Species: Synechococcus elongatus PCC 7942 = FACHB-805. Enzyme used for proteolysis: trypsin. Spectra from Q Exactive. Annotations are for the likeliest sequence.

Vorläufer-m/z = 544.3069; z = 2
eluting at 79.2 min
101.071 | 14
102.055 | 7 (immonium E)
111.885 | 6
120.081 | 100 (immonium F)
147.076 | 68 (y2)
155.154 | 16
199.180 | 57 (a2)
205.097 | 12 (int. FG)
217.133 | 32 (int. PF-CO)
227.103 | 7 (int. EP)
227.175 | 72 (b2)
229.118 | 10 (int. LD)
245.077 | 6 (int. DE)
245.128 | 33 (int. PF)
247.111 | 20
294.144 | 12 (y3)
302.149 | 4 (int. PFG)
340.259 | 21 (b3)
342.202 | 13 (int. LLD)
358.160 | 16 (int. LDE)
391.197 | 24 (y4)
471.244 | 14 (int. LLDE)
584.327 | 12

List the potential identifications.
LLLLDEPFGA, probability 0.99

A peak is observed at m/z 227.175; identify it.
It is b2 at m/z 227.175: the first 2 residues (LL), charge 1+.